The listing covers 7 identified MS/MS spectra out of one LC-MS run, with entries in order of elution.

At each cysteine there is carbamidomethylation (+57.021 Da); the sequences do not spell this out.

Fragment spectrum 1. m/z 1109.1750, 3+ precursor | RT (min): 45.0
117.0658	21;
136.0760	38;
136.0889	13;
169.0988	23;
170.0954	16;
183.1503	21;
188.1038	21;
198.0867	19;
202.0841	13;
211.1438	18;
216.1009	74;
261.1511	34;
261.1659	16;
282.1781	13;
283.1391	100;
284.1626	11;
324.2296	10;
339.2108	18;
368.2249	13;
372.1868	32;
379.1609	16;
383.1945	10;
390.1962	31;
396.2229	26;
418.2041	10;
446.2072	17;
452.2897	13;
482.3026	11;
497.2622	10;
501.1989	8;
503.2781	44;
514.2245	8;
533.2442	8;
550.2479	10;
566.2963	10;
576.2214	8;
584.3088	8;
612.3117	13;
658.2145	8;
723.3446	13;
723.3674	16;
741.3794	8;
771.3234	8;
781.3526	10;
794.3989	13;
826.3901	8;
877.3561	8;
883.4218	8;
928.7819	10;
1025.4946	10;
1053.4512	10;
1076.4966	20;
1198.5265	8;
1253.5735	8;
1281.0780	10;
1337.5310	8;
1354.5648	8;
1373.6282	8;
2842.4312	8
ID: APILSDSSCKSAYPGQITSNM[Oxidation]FCAGYLEGGK, probability 90%
Fragment ions:
117.0658	21 <?>;
136.0760	38 <immonium Y>;
136.0889	13 <?>;
169.0988	23 <b2>;
170.0954	16 <?>;
183.1503	21 <?>;
188.1038	21 <?>;
198.0867	19 <?>;
202.0841	13 <?>;
211.1438	18 <?>;
216.1009	74 <?>;
261.1511	34 <y3>;
261.1659	16 <?>;
282.1781	13 <b3>;
283.1391	100 <int. PGQ>;
284.1626	11 <?>;
324.2296	10 <?>;
339.2108	18 <?>;
368.2249	13 <?>;
372.1868	32 <y4-H2O>;
379.1609	16 <?>;
383.1945	10 <?>;
390.1962	31 <y4>;
396.2229	26 <int. PGQI>;
418.2041	10 <?>;
446.2072	17 <?>;
452.2897	13 <?>;
482.3026	11 <b5>;
497.2622	10 <?>;
501.1989	8 <?>;
503.2781	44 <y5>;
514.2245	8 <?>;
533.2442	8 <?>;
550.2479	10 <?>;
566.2963	10 <?>;
576.2214	8 <?>;
584.3088	8 <?>;
612.3117	13 <?>;
658.2145	8 <?>;
723.3446	13 <?>;
723.3674	16 <y7>;
741.3794	8 <?>;
771.3234	8 <?>;
781.3526	10 <?>;
794.3989	13 <y8>;
826.3901	8 <?>;
877.3561	8 <?>;
883.4218	8 <?>;
928.7819	10 <?>;
1025.4946	10 <?>;
1053.4512	10 <?>;
1076.4966	20 <?>;
1198.5265	8 <?>;
1253.5735	8 <?>;
1281.0780	10 <?>;
1337.5310	8 <?>;
1354.5648	8 <?>;
1373.6282	8 <?>;
2842.4312	8 <?>

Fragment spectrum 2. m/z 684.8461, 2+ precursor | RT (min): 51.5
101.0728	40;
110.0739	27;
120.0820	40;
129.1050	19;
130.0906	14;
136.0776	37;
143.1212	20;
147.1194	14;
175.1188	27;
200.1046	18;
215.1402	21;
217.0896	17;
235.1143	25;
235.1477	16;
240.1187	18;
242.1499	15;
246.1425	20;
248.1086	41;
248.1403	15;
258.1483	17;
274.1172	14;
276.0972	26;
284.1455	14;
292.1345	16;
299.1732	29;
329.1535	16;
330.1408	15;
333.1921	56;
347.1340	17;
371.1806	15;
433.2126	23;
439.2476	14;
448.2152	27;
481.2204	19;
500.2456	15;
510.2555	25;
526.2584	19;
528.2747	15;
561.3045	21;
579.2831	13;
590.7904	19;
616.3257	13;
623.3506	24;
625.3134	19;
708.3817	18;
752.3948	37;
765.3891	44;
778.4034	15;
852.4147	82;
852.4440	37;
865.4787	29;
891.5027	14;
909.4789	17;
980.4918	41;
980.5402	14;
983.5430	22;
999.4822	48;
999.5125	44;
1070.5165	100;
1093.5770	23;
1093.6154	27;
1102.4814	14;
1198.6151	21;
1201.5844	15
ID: AVQAFSGFIDSAR, probability 99%
Fragment ions:
101.0728	40 <?>;
110.0739	27 <?>;
120.0820	40 <immonium F>;
129.1050	19 <?>;
130.0906	14 <?>;
136.0776	37 <?>;
143.1212	20 <?>;
147.1194	14 <?>;
175.1188	27 <y1>;
200.1046	18 <?>;
215.1402	21 <?>;
217.0896	17 <?>;
235.1143	25 <?>;
235.1477	16 <?>;
240.1187	18 <?>;
242.1499	15 <?>;
246.1425	20 <?>;
248.1086	41 <?>;
248.1403	15 <?>;
258.1483	17 <?>;
274.1172	14 <?>;
276.0972	26 <?>;
284.1455	14 <?>;
292.1345	16 <?>;
299.1732	29 <b3>;
329.1535	16 <?>;
330.1408	15 <?>;
333.1921	56 <y3>;
347.1340	17 <?>;
371.1806	15 <?>;
433.2126	23 <?>;
439.2476	14 <?>;
448.2152	27 <y4>;
481.2204	19 <?>;
500.2456	15 <y9²⁺>;
510.2555	25 <?>;
526.2584	19 <?>;
528.2747	15 <?>;
561.3045	21 <y5>;
579.2831	13 <?>;
590.7904	19 <y11-H2O²⁺>;
616.3257	13 <?>;
623.3506	24 <?>;
625.3134	19 <?>;
708.3817	18 <?>;
752.3948	37 <?>;
765.3891	44 <y7>;
778.4034	15 <?>;
852.4147	82 <y8>;
852.4440	37 <?>;
865.4787	29 <?>;
891.5027	14 <?>;
909.4789	17 <?>;
980.4918	41 <?>;
980.5402	14 <?>;
983.5430	22 <?>;
999.4822	48 <y9>;
999.5125	44 <?>;
1070.5165	100 <y10>;
1093.5770	23 <?>;
1093.6154	27 <?>;
1102.4814	14 <?>;
1198.6151	21 <?>;
1201.5844	15 <?>

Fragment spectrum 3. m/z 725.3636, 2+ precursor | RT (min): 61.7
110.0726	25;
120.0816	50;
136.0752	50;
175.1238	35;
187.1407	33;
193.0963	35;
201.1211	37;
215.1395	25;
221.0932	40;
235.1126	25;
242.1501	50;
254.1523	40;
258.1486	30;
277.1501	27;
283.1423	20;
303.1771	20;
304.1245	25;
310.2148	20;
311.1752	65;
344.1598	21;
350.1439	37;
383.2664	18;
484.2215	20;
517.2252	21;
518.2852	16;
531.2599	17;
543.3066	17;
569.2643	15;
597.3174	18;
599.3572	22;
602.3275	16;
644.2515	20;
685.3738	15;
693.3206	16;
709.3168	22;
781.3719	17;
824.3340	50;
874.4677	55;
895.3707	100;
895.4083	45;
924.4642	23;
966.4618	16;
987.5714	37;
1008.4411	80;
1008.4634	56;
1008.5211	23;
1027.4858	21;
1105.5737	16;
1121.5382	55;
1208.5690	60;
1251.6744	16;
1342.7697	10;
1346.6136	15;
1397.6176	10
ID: AGLSLLAYCYYR, probability 90%
Fragment ions:
110.0726	25 <?>;
120.0816	50 <?>;
136.0752	50 <immonium Y>;
175.1238	35 <?>;
187.1407	33 <?>;
193.0963	35 <?>;
201.1211	37 <?>;
215.1395	25 <?>;
221.0932	40 <?>;
235.1126	25 <?>;
242.1501	50 <b3>;
254.1523	40 <?>;
258.1486	30 <?>;
277.1501	27 <?>;
283.1423	20 <?>;
303.1771	20 <?>;
304.1245	25 <?>;
310.2148	20 <?>;
311.1752	65 <?>;
344.1598	21 <?>;
350.1439	37 <?>;
383.2664	18 <?>;
484.2215	20 <?>;
517.2252	21 <?>;
518.2852	16 <?>;
531.2599	17 <?>;
543.3066	17 <?>;
569.2643	15 <?>;
597.3174	18 <?>;
599.3572	22 <?>;
602.3275	16 <?>;
644.2515	20 <y4-NH3>;
685.3738	15 <?>;
693.3206	16 <?>;
709.3168	22 <?>;
781.3719	17 <?>;
824.3340	50 <y5>;
874.4677	55 <?>;
895.3707	100 <y6>;
895.4083	45 <?>;
924.4642	23 <?>;
966.4618	16 <?>;
987.5714	37 <?>;
1008.4411	80 <?>;
1008.4634	56 <y7>;
1008.5211	23 <?>;
1027.4858	21 <?>;
1105.5737	16 <?>;
1121.5382	55 <y8>;
1208.5690	60 <y9>;
1251.6744	16 <?>;
1342.7697	10 <?>;
1346.6136	15 <?>;
1397.6176	10 <?>

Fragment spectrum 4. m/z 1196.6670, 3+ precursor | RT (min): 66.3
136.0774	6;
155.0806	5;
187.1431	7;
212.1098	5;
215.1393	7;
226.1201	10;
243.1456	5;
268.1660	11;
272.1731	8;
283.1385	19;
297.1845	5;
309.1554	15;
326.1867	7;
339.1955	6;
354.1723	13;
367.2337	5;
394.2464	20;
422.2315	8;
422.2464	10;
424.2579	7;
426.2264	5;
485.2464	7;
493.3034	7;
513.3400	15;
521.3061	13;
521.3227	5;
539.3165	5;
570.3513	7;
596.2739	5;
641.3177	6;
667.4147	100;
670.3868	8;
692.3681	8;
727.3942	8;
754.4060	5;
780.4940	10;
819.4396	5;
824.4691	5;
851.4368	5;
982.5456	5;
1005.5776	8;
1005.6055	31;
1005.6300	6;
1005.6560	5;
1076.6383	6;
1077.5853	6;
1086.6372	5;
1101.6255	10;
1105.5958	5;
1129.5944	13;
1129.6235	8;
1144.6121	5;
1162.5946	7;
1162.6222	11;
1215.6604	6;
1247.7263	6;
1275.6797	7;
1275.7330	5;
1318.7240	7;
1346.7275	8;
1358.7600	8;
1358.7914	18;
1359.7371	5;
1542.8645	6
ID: TIEGLRGPPPSGIATLVSGIAGGGAPGQAPGALPGPGLVK, probability 90%
Fragment ions:
136.0774	6 <?>;
155.0806	5 <int. GP>;
187.1431	7 <a2>;
212.1098	5 <?>;
215.1393	7 <b2>;
226.1201	10 <int. GAP>;
243.1456	5 <?>;
268.1660	11 <int. LPG>;
272.1731	8 <?>;
283.1385	19 <int. PGQ>;
297.1845	5 <?>;
309.1554	15 <int. PGPG>;
326.1867	7 <?>;
339.1955	6 <?>;
354.1723	13 <?>;
367.2337	5 <int. PGLV>;
394.2464	20 <?>;
422.2315	8 <?>;
422.2464	10 <?>;
424.2579	7 <?>;
426.2264	5 <?>;
485.2464	7 <?>;
493.3034	7 <?>;
513.3400	15 <y5>;
521.3061	13 <int. PGPGLV>;
521.3227	5 <?>;
539.3165	5 <?>;
570.3513	7 <y6>;
596.2739	5 <?>;
641.3177	6 <?>;
667.4147	100 <y7>;
670.3868	8 <b6>;
692.3681	8 <?>;
727.3942	8 <?>;
754.4060	5 <?>;
780.4940	10 <y8>;
819.4396	5 <?>;
824.4691	5 <b8>;
851.4368	5 <?>;
982.5456	5 <?>;
1005.5776	8 <y24-H2O²⁺>;
1005.6055	31 <y11>;
1005.6300	6 <?>;
1005.6560	5 <?>;
1076.6383	6 <y12>;
1077.5853	6 <?>;
1086.6372	5 <?>;
1101.6255	10 <?>;
1105.5958	5 <b11>;
1129.5944	13 <?>;
1129.6235	8 <?>;
1144.6121	5 <b12-H2O>;
1162.5946	7 <?>;
1162.6222	11 <b12>;
1215.6604	6 <?>;
1247.7263	6 <?>;
1275.6797	7 <?>;
1275.7330	5 <?>;
1318.7240	7 <?>;
1346.7275	8 <b14>;
1358.7600	8 <?>;
1358.7914	18 <y15>;
1359.7371	5 <?>;
1542.8645	6 <b16-H2O>

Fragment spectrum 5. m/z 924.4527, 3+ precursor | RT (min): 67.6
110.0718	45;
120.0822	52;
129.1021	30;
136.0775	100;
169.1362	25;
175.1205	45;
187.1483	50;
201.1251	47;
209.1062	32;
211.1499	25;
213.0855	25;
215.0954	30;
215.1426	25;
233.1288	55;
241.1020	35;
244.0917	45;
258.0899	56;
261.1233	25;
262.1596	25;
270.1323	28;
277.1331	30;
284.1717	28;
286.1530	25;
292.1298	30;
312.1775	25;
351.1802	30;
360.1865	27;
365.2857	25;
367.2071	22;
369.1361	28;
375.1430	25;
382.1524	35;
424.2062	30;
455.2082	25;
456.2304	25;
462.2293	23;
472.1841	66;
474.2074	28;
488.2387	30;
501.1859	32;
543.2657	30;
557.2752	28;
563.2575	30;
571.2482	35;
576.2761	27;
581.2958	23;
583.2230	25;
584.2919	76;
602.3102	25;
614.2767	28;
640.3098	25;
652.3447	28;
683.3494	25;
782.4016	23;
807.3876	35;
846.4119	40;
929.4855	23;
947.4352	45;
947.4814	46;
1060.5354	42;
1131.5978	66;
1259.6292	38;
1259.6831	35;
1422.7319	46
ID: TISSDQPCVDVFYQALTYVQSGHR, probability 90%
Fragment ions:
110.0718	45 <immonium H>;
120.0822	52 <immonium F>;
129.1021	30 <?>;
136.0775	100 <immonium Y>;
169.1362	25 <?>;
175.1205	45 <y1>;
187.1483	50 <?>;
201.1251	47 <?>;
209.1062	32 <?>;
211.1499	25 <?>;
213.0855	25 <?>;
215.0954	30 <?>;
215.1426	25 <b2>;
233.1288	55 <?>;
241.1020	35 <?>;
244.0917	45 <?>;
258.0899	56 <?>;
261.1233	25 <?>;
262.1596	25 <?>;
270.1323	28 <?>;
277.1331	30 <?>;
284.1717	28 <?>;
286.1530	25 <?>;
292.1298	30 <?>;
312.1775	25 <y2>;
351.1802	30 <?>;
360.1865	27 <?>;
365.2857	25 <?>;
367.2071	22 <?>;
369.1361	28 <?>;
375.1430	25 <?>;
382.1524	35 <?>;
424.2062	30 <?>;
455.2082	25 <?>;
456.2304	25 <y4>;
462.2293	23 <?>;
472.1841	66 <int. PCVD>;
474.2074	28 <?>;
488.2387	30 <?>;
501.1859	32 <?>;
543.2657	30 <?>;
557.2752	28 <?>;
563.2575	30 <?>;
571.2482	35 <?>;
576.2761	27 <?>;
581.2958	23 <?>;
583.2230	25 <?>;
584.2919	76 <y5>;
602.3102	25 <?>;
614.2767	28 <b6-H2O>;
640.3098	25 <?>;
652.3447	28 <?>;
683.3494	25 <y6>;
782.4016	23 <?>;
807.3876	35 <?>;
846.4119	40 <y7>;
929.4855	23 <?>;
947.4352	45 <?>;
947.4814	46 <y8>;
1060.5354	42 <y9>;
1131.5978	66 <y10>;
1259.6292	38 <y11>;
1259.6831	35 <?>;
1422.7319	46 <y12>

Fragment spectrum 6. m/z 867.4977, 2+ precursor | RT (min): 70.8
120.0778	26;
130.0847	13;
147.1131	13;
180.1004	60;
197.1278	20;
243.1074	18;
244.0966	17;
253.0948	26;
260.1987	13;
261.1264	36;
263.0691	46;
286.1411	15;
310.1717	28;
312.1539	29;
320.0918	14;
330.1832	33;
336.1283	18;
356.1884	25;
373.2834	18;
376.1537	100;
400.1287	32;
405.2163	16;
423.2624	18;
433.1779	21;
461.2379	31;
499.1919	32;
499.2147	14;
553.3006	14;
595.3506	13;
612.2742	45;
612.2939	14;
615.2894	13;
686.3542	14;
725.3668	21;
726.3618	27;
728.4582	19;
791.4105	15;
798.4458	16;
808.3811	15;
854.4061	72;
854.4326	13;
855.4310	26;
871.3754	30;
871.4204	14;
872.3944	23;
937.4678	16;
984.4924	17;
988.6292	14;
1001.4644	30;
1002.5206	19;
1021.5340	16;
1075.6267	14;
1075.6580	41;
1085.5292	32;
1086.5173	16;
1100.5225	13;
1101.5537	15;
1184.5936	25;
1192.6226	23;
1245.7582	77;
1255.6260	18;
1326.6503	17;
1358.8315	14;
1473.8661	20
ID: LM[Oxidation]DIGLSFINQLLLK, probability 99%
Fragment ions:
120.0778	26 <?>;
130.0847	13 <y1-NH3>;
147.1131	13 <y1>;
180.1004	60 <?>;
197.1278	20 <b2-CH4SO>;
243.1074	18 <?>;
244.0966	17 <?>;
253.0948	26 <?>;
260.1987	13 <y2>;
261.1264	36 <b2>;
263.0691	46 <?>;
286.1411	15 <int. DIG>;
310.1717	28 <?>;
312.1539	29 <b3-CH4SO>;
320.0918	14 <?>;
330.1832	33 <?>;
336.1283	18 <?>;
356.1884	25 <?>;
373.2834	18 <y3>;
376.1537	100 <b3>;
400.1287	32 <?>;
405.2163	16 <int. GLSF>;
423.2624	18 <?>;
433.1779	21 <int. M[Oxidation]DIG>;
461.2379	31 <?>;
499.1919	32 <?>;
499.2147	14 <?>;
553.3006	14 <?>;
595.3506	13 <?>;
612.2742	45 <?>;
612.2939	14 <?>;
615.2894	13 <?>;
686.3542	14 <?>;
725.3668	21 <?>;
726.3618	27 <?>;
728.4582	19 <y6>;
791.4105	15 <?>;
798.4458	16 <?>;
808.3811	15 <?>;
854.4061	72 <?>;
854.4326	13 <?>;
855.4310	26 <?>;
871.3754	30 <?>;
871.4204	14 <?>;
872.3944	23 <?>;
937.4678	16 <?>;
984.4924	17 <?>;
988.6292	14 <y8>;
1001.4644	30 <?>;
1002.5206	19 <?>;
1021.5340	16 <?>;
1075.6267	14 <?>;
1075.6580	41 <y9>;
1085.5292	32 <?>;
1086.5173	16 <?>;
1100.5225	13 <?>;
1101.5537	15 <?>;
1184.5936	25 <?>;
1192.6226	23 <?>;
1245.7582	77 <y11>;
1255.6260	18 <?>;
1326.6503	17 <?>;
1358.8315	14 <y12>;
1473.8661	20 <y13>

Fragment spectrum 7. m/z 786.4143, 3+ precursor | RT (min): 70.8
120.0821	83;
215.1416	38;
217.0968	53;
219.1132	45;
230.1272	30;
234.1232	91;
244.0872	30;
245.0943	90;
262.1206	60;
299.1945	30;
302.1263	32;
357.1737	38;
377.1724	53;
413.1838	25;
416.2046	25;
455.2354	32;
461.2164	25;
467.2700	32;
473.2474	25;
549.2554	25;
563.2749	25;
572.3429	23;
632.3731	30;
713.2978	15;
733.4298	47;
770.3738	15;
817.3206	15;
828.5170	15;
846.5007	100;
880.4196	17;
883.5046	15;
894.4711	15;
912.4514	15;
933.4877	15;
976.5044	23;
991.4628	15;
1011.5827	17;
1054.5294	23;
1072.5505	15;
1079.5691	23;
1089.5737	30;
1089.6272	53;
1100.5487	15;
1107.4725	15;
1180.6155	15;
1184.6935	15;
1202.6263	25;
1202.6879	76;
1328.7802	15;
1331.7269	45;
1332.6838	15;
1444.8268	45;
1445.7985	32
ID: NFGFTQFALELNELTSELKR, probability 90%
Fragment ions:
120.0821	83 <immonium F>;
215.1416	38 <int. LT>;
217.0968	53 <?>;
219.1132	45 <int. FA>;
230.1272	30 <?>;
234.1232	91 <a2>;
244.0872	30 <?>;
245.0943	90 <b2-NH3>;
262.1206	60 <b2>;
299.1945	30 <?>;
302.1263	32 <?>;
357.1737	38 <?>;
377.1724	53 <?>;
413.1838	25 <?>;
416.2046	25 <?>;
455.2354	32 <?>;
461.2164	25 <?>;
467.2700	32 <?>;
473.2474	25 <?>;
549.2554	25 <b5-H2O>;
563.2749	25 <?>;
572.3429	23 <?>;
632.3731	30 <y5>;
713.2978	15 <?>;
733.4298	47 <y6>;
770.3738	15 <?>;
817.3206	15 <?>;
828.5170	15 <?>;
846.5007	100 <y7>;
880.4196	17 <?>;
883.5046	15 <?>;
894.4711	15 <?>;
912.4514	15 <?>;
933.4877	15 <?>;
976.5044	23 <?>;
991.4628	15 <?>;
1011.5827	17 <?>;
1054.5294	23 <?>;
1072.5505	15 <y9-NH3>;
1079.5691	23 <?>;
1089.5737	30 <y9>;
1089.6272	53 <?>;
1100.5487	15 <?>;
1107.4725	15 <?>;
1180.6155	15 <?>;
1184.6935	15 <y10-H2O>;
1202.6263	25 <?>;
1202.6879	76 <y10>;
1328.7802	15 <?>;
1331.7269	45 <y11>;
1332.6838	15 <?>;
1444.8268	45 <y12>;
1445.7985	32 <?>

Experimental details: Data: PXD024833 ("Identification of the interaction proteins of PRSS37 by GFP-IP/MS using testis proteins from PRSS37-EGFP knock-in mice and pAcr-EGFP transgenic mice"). The material is from Mus musculus. The sample: material: testis; genotype: PRSS37-EGFP knock-in heterozygous; extract: anti-GFP immunoprecipitation. Protein cleavage by trypsin. Recorded on TripleTOF 5600.